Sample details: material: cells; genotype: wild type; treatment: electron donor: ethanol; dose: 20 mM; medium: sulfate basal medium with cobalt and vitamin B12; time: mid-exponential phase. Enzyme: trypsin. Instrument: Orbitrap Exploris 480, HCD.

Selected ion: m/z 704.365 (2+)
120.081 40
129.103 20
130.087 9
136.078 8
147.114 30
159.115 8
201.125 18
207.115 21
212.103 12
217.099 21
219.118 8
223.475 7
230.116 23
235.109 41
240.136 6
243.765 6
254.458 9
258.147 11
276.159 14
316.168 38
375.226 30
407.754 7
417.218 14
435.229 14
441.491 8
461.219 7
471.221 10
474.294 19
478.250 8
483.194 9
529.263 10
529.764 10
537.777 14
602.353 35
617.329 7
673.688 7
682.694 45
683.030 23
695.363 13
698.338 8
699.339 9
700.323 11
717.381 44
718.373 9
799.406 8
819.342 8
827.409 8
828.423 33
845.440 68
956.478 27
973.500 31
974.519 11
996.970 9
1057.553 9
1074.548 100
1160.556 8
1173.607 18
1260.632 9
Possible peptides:
- FSVTQQDGAVVEK | 99%
Modified residues: none; Molecular formula: C61H98N16O22; Calculated mass: 1406.7042 Da; Intensity explained: 70%; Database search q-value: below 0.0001; From protein: 1,4-alpha-glucan branching enzyme GlgB (glgB, A0A4V0YQW5); Residues: 102-114
Peak assignments:
120.081 40 immonium F
129.103 20 y(1)-H2O
130.087 9 y(1)-NH3
136.078 8 ?
147.114 30 y(1)
159.115 8 ?
201.125 18 internal-VT
207.115 21 a(2)
212.103 12 internal-TQ-H2O
217.099 21 b(2)-H2O
219.118 8 ?
223.475 7 ?
230.116 23 internal-TQ
235.109 41 b(2)
240.136 6 ?
243.765 6 ?
254.458 9 ?
258.147 11 y(2)-H2O
276.159 14 y(2)
316.168 38 b(3)-H2O
375.226 30 y(3)
407.754 7 ?
417.218 14 b(4)-H2O
435.229 14 b(4)
441.491 8 ?
461.219 7 ?
471.221 10 ?
474.294 19 y(4)
478.250 8 y(9)-H2O^2
483.194 9 ?
529.263 10 y(10)-NH3^2
529.764 10 y(10)-NH3^2 M+1
537.777 14 y(10)^2
602.353 35 y(6)
617.329 7 ?
673.688 7 ?
682.694 45 ?
683.030 23 ?
695.363 13 p-H2O^2
698.338 8 ?
699.339 9 ?
700.323 11 ?
717.381 44 y(7)
718.373 9 ?
799.406 8 ?
819.342 8 ?
827.409 8 ?
828.423 33 ?
845.440 68 y(8)
956.478 27 y(9)-NH3
973.500 31 y(9)
974.519 11 ?
996.970 9 ?
1057.553 9 ?
1074.548 100 y(10)
1160.556 8 ?
1173.607 18 y(11)
1260.632 9 ?